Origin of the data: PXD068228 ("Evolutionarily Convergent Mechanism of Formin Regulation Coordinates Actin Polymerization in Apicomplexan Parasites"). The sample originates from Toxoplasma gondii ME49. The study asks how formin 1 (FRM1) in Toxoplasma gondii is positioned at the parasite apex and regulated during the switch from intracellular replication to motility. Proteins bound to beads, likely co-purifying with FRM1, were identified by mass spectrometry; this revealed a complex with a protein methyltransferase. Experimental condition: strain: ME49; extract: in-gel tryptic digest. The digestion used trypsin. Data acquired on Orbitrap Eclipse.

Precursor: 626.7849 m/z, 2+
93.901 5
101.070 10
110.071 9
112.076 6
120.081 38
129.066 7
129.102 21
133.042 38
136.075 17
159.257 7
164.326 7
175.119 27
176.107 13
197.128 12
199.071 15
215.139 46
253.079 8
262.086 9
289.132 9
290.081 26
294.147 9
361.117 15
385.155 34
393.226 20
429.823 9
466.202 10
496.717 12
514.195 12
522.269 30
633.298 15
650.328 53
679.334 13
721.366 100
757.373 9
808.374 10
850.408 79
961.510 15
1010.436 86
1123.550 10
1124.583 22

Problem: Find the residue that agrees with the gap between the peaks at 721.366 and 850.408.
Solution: Gap: 129.042 | Match: glutamate (E) | Residue mass: 129.043

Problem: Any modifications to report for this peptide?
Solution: Yep: carbamidomethylation on C3.

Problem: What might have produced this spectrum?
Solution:
  ELC(+57.02)EAQEAFR, 99%

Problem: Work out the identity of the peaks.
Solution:
175.12: y1
393.23: y3
522.27: y4
650.33: y5
721.37: y6
850.41: y7
1010.44: y8
633.30: y5-NH3
496.72: y8-H2O²⁺
385.16: b3-H2O
514.20: b4-H2O
215.14: a2
262.09: internal C(+57.02)E-CO
290.08: internal C(+57.02)E
361.12: internal C(+57.02)EA
101.07: immonium Q
120.08: immonium F
133.04: immonium C(cam)

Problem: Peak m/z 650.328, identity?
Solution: The peak at m/z 650.328 is assigned to y5, which represents the last 5 residues (QEAFR), charge 1+.

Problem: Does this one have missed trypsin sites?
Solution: There are none.

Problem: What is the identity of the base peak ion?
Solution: The ion y6 gives the peak at m/z 721.366; it corresponds to the last 6 residues (AQEAFR), charge 1+.

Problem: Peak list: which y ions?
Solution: y1, y3, y4, y5, y6, y7 and y8.